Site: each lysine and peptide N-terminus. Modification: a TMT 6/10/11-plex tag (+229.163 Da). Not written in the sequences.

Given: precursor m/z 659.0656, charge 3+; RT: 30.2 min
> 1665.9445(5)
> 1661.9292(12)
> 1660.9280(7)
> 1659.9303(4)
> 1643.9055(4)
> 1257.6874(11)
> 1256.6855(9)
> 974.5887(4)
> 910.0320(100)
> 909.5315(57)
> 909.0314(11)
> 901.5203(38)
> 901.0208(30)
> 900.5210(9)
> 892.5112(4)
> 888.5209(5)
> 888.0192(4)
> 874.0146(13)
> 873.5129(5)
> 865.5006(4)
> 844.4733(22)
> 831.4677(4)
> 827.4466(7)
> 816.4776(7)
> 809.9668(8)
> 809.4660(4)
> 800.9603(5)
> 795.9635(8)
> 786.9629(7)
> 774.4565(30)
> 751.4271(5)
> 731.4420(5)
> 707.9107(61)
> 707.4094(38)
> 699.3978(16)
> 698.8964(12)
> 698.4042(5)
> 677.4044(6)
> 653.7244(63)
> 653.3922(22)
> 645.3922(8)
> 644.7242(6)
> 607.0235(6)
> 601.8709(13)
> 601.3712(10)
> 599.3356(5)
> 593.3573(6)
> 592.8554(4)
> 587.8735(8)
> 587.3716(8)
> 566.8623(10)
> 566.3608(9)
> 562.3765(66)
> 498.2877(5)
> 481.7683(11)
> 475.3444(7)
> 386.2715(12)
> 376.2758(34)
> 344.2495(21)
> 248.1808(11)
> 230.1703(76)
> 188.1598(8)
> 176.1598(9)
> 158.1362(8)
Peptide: RETVEKPDSVK (99%)
Calculated monoisotopic mass: 1974.1718 Da; Mass error: +1.6 ppm; Intensity explained: 47%; Backbone bonds with an ion: 7 of 10; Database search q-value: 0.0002; Protein: GH07049p (Dmel\CG6409, Q9VTC3); Position in protein: 248-258; Species: Drosophila melanogaster; Observed mass: 1974.175 Da; Residues whose order the peaks leave open: E2-E5
Peak labels: tag ion (230.1703); y3 (562.3765); b8^2 M+1 (707.9107); b8^2 (707.4094); y1 (376.2758); y5 (774.4565); b5 (844.4733); p-NH3^3 (653.3922); b8-NH3^2 M+1 (699.3978); b6^2 M+1 (601.8709); b1 (386.2715); b8-NH3^2 (698.8964); y6^2 M+1 (566.8623); b6^2 (601.3712); y6^2 (566.3608); b5-NH3 (827.4466); y2 (475.3444); a5 (816.4776); b6-NH3^2 M+1 (593.3573); y4 (677.4044); b4-NH3 (698.4042); b3-NH3 (599.3356); b2-NH3 (498.2877); b6-NH3^2 (592.8554)

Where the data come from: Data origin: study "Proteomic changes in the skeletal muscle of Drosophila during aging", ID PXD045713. The origin of the sample is Drosophila melanogaster. Sample details: run type: fraction series; strain: w1118; material: thorax (skeletal muscle), male; mixed conditions: age 1 week and 8 weeks; fraction: 14. Digestion was done with trypsin. The peptide ions were fragmented by HCD; the mass spectrometer was Orbitrap Fusion.